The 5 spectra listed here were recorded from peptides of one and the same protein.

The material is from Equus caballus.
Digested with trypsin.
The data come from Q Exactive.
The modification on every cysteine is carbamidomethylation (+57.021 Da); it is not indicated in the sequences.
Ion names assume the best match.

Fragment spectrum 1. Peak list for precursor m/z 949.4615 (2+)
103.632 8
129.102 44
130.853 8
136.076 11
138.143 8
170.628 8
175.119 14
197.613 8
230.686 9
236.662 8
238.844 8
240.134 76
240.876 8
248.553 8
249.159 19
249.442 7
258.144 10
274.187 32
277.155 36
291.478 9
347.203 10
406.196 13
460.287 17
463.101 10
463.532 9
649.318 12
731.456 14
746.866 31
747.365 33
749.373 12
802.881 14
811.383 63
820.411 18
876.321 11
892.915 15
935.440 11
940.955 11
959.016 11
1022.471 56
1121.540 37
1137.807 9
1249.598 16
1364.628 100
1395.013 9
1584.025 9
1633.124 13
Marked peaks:
136.076 → imm. Y
175.119 → y1
240.134 → internal EK-H2O
249.159 → a2
258.144 → internal EK
277.155 → b2
347.203 → y3
406.196 → b3
460.287 → y4
649.318 → b5
746.866 → y14^2
747.365 → y14^2 M+1
749.373 → y7
811.383 → y15^2
820.411 → y8
892.915 → y16^2
935.440 → y9
1022.471 → y10
1121.540 → y11
1249.598 → y12
1364.628 → y13
Plausible peptides: {"LYEKDQVSDASSDLTAR": 0.99}

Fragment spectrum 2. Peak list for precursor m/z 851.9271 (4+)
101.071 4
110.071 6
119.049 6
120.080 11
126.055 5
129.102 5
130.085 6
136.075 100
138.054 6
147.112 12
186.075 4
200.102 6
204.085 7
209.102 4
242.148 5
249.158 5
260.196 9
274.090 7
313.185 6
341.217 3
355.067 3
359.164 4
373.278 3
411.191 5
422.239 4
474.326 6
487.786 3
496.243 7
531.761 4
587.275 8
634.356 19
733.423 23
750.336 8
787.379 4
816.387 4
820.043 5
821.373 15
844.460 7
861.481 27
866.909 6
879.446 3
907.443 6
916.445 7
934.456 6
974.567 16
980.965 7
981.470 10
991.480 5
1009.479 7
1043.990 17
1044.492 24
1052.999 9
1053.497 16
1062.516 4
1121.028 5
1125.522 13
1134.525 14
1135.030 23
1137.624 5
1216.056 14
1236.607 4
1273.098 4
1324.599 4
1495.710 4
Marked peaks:
101.071 → imm. Q
110.071 → imm. H
120.080 → imm. F
129.102 → y1-H2O
130.085 → y1-NH3
136.075 → imm. Y
147.112 → y1
242.148 → internal LQ
260.196 → y2
313.185 → internal ALGA
341.217 → internal LQV
359.164 → b3
373.278 → y3
411.191 → b7^2
422.239 → y7-H2O^2
474.326 → y4
487.786 → y8^2
496.243 → b9^2
531.761 → b10^2
587.275 → b5
634.356 → y5
733.423 → y6
750.336 → b6
816.387 → b15^2
821.373 → b7
844.460 → y7-NH3
861.481 → y7
866.909 → b16^2
907.443 → b17-H2O^2
916.445 → b17^2
934.456 → b8
974.567 → y8
980.965 → b18^2
981.470 → b18^2 M+1
991.480 → b9
1009.479 → b19^2
1043.990 → b20-H2O^2
1044.492 → b20-H2O^2 M+1
1052.999 → b20^2
1053.497 → b20^2 M+1
1062.516 → b10
1125.522 → b21-H2O^2
1134.525 → b21^2
1135.030 → b21^2 M+1
1137.624 → y9
1216.056 → b22^2
1324.599 → b12
Plausible peptides: {"RSDEVYALGAFDGLHTVEGSYYLQVCTLLK": 0.99}

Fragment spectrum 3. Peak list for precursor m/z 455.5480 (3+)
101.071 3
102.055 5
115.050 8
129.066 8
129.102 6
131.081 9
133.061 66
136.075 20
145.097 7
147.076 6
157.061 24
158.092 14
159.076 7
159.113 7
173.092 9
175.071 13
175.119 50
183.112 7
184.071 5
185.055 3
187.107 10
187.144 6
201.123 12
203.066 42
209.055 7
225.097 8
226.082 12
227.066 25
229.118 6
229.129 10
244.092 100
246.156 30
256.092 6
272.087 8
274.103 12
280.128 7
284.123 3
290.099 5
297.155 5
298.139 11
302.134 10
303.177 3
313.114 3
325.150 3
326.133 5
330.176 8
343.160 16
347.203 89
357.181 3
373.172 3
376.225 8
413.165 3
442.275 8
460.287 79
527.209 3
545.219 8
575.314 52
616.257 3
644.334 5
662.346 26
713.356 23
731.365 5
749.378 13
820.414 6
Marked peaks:
101.071 → imm. Q
131.081 → internal AS-CO
145.097 → internal TA-CO
147.076 → internal SS-CO
157.061 → internal SS-H2O
158.092 → y1-NH3
159.076 → internal AS
159.113 → internal VS-CO
173.092 → internal TA
175.071 → internal SS
175.119 → y1
185.055 → internal SD-H2O
187.107 → internal VS
201.123 → internal DL-CO
203.066 → internal SD
226.082 → b2-H2O
227.066 → b2-NH3
229.118 → internal DL
229.129 → y2-NH3
244.092 → b2
246.156 → y2
256.092 → internal SDA-H2O
272.087 → internal SSD-H2O
274.103 → internal SDA
284.123 → internal VSD-H2O
290.099 → internal SSD
302.134 → internal VSD
325.150 → b3-H2O
326.133 → b3-NH3
330.176 → y3-NH3
343.160 → b3
347.203 → y3
373.172 → internal VSDA
413.165 → b4-NH3
442.275 → y4-H2O
460.287 → y4
527.209 → b5-H2O
545.219 → b5
575.314 → y5
616.257 → b6
644.334 → y6-H2O
662.346 → y6
731.365 → y7-H2O
749.378 → y7
820.414 → y8
Plausible peptides: {"DQVSDASSDLTAR": 0.98}

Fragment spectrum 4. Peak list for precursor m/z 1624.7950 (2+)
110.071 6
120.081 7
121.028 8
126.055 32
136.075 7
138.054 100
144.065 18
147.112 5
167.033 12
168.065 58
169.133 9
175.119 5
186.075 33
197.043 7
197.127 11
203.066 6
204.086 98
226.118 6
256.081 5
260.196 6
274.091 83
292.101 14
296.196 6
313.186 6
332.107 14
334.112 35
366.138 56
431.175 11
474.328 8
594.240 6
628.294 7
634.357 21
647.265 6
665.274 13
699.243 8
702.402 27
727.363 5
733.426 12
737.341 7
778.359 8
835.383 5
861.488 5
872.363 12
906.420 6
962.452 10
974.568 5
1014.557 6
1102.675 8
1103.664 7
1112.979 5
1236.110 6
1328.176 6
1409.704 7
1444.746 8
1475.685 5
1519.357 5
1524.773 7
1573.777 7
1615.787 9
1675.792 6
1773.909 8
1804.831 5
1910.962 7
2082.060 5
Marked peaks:
110.071 → imm. H
120.081 → imm. F
136.075 → imm. Y
147.112 → y1
203.066 → b2
260.196 → y2
313.186 → internal ALGA
332.107 → b3
431.175 → b4
474.328 → y4
594.240 → b5
634.357 → y5
647.265 → b6-H2O
665.274 → b6
733.426 → y6
778.359 → b7
835.383 → b8
861.488 → y7
906.420 → b9
974.568 → y8
1236.110 → y22^2
1328.176 → y24^2
1409.704 → y25^2
1444.746 → y12
1475.685 → b14
1573.777 → y13
1615.787 → precursor-H2O^2
1675.792 → b16
1773.909 → y15
1804.831 → b17
1910.962 → y16
Plausible peptides: {"SDEVYALGAFDGLHTVEGSYYLQVCTLLK": 0.99}

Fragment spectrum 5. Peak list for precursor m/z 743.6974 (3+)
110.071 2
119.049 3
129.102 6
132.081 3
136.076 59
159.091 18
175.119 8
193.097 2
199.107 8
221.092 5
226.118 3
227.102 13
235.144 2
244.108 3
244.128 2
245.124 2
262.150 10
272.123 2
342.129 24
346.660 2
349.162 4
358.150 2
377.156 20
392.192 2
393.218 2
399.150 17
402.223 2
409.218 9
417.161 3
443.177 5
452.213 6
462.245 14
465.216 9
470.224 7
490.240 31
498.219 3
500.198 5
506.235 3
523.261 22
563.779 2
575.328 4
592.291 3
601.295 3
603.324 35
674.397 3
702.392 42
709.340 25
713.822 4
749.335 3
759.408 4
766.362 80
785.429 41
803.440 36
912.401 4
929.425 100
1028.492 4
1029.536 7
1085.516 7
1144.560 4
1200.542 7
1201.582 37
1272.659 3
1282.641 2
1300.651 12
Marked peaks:
110.071 → imm. H
136.076 → imm. Y
159.091 → imm. W
175.119 → y1
193.097 → internal YG-CO
199.107 → internal TP
221.092 → internal YG
227.102 → internal PE
244.108 → internal GW
245.124 → y2-NH3
262.150 → y2
272.123 → internal DGV
342.129 → internal PED
346.660 → y5-NH3^2
349.162 → a4
358.150 → internal GWN
377.156 → b4
392.192 → y3-NH3
393.218 → b8-H2O^2
399.150 → internal PEDG
402.223 → b8^2
409.218 → y3
443.177 → internal TPED
462.245 → a5
465.216 → y7^2
490.240 → b5
498.219 → internal PEDGV
506.235 → y4-NH3
523.261 → y4
563.779 → b11-H2O^2
575.328 → a6
592.291 → b12-H2O^2
601.295 → b12^2
603.324 → b6
674.397 → a7
702.392 → b7
709.340 → y5
713.822 → y12^2
749.335 → y6-NH3
766.362 → y6
785.429 → b8-H2O
803.440 → b8
912.401 → y7-NH3
929.425 → y7
1028.492 → y8
1029.536 → b10
1085.516 → y9
1144.560 → b11
1200.542 → y10
1201.582 → b12
1272.659 → a13
1282.641 → b13-H2O
1300.651 → b13
Plausible peptides: {"(pyro)-QGAHIIVTPEDGVYGWNFSR": 0.99}

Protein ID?
Pantetheinase (VNN1, F6Z129).

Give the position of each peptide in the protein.
QGAHIIVTPEDGVYGWNFSR (71-90), RSDEVYALGAFDGLHTVEGSYYLQVCTLLK (374-403), SDEVYALGAFDGLHTVEGSYYLQVCTLLK (375-403), LYEKDQVSDASSDLTAR (480-496), DQVSDASSDLTAR (484-496).

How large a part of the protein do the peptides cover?
Residues covered: 67; residues in the protein: 516; coverage: 13%.